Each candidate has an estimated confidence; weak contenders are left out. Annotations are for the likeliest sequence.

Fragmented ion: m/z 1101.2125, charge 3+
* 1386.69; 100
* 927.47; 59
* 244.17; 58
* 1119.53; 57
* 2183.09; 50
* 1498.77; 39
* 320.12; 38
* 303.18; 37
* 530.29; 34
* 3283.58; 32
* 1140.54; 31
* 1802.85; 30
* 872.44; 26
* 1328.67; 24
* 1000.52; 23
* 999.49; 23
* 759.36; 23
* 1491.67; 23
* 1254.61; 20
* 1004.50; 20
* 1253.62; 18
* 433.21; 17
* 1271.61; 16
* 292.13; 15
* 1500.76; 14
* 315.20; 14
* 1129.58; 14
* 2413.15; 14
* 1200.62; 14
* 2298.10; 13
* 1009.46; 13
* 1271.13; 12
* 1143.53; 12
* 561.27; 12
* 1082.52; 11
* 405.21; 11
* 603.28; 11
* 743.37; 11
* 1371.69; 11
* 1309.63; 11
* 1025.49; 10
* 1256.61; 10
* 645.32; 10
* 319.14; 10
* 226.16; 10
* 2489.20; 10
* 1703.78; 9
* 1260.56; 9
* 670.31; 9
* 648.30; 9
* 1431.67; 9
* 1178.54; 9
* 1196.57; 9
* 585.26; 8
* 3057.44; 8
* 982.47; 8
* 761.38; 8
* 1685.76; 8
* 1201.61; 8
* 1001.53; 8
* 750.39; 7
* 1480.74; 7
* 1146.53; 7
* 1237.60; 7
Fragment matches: y2-H2O 226.16; y2 244.17; a3 292.13; y3 315.20; b3 320.12; a4 405.21; b4 433.21; y5 530.29; b5 561.27; y6 645.32; b6 648.30; b7-H2O 743.37; y14 2+ 750.39; y7 759.36; b7 761.38; y8 872.44; y18-NH3 2+ 927.47; b9 1004.50; b10 1119.53; y10 1129.58; y11 1200.62; y24 2+ 1271.13; y13 1386.69; b13 1431.67; b16-H2O 1685.76; b16 1703.78; b17 1802.85; y21 2183.09; y22 2298.10; y23 2413.15
Best match: N(deam)GFIQSLKDDPSQSANVLGEAQ(deam)KLNDSQAPK - 98%
Modified residues: deamidation on N1 and deamidation on Q22 | Molecular formula: C140H225N39O53 | Precursor mass error: +1.4 ppm | Explained intensity: 58% | Cleavages seen: 20 of 30 | Protein's organism: Staphylococcus aureus | Neutral mass: 3300.616 Da

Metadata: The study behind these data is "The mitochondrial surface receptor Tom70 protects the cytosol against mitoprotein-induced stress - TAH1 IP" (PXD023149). organism=Saccharomyces cerevisiae. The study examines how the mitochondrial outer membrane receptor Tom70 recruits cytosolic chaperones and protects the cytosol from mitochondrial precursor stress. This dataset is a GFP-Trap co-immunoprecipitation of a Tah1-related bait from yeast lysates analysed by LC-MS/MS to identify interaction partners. Protease used: trypsin. Acquisition instrument: Q Exactive HF. Note that fragments of known charge are reported as if singly charged.